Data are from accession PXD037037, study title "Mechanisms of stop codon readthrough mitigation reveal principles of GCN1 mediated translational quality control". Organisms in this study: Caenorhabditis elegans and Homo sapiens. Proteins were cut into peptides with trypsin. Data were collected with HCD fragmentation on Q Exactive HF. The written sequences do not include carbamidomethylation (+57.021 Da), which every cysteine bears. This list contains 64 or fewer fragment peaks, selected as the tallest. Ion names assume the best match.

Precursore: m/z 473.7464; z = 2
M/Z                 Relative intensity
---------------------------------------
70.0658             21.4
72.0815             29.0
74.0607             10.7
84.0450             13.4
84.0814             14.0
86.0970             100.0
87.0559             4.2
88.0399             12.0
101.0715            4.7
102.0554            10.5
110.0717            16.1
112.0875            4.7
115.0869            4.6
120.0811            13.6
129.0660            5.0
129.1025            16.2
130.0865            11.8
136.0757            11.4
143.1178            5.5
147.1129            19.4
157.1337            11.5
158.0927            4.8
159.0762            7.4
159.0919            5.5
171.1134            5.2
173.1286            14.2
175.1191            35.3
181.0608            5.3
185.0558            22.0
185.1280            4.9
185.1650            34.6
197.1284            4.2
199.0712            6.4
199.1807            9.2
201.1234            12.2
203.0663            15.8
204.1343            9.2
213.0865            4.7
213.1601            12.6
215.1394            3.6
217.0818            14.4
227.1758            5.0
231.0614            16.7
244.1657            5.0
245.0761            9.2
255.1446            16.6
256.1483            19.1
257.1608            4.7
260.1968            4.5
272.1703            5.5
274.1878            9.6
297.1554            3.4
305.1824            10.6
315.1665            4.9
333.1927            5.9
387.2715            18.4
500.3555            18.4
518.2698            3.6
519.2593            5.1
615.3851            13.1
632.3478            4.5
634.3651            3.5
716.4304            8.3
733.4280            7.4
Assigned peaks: y1 175.1191, y2 274.1878, y3 387.2715, y4 500.3555, y5 615.3851, y6 716.4304, b2 231.0614, y1-NH3 158.0927, y2-NH3 257.1608, a1 88.0399, a2 203.0663, Imm-V 72.0815, Imm-T 74.0607, Imm-L/I 86.0970, Imm-R-NH3 112.0875
Sequences that fit: {"DDTDIIVR": 0.99}
Molecular formula: C39H67N11O16 | Cleavages seen: 6 of 7 | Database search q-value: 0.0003 | Source protein: t-SNARE coiled-coil homology domain-containing protein (syx-16, Q9TY08) | Residues: 45-52 | Species: Caenorhabditis elegans | Neutral mass: 945.478 Da